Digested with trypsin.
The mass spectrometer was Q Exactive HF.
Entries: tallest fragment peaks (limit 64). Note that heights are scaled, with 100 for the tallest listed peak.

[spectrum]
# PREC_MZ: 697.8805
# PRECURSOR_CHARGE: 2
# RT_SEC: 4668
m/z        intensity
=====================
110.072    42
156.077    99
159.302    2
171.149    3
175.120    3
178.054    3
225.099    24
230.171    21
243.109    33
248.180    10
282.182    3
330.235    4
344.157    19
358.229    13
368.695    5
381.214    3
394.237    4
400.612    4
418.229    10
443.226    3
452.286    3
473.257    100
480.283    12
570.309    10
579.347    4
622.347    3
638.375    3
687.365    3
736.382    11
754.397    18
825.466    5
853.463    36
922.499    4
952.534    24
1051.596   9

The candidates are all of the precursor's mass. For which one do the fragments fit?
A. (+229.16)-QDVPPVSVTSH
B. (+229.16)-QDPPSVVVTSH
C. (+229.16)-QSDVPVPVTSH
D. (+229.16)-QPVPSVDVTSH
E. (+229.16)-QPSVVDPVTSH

Selected: B, (+229.16)-QDPPSVVVTSH.

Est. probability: 0.99
Assignments: 110.072 immonium H | 156.077 y1 | 225.099 y2-H2O | 230.171 tag ion | 243.109 y2 | 330.235 a1 | 344.157 y3 | 358.229 b1 | 381.214 int. PPSV | 443.226 y4 | 473.257 b2 | 480.283 int. PPSVV | 570.309 b3 | 579.347 int. PPSVVV | 736.382 b5-H2O | 754.397 b5 | 825.466 a6 | 853.463 b6 | 922.499 y9 | 952.534 b7 | 1051.596 b8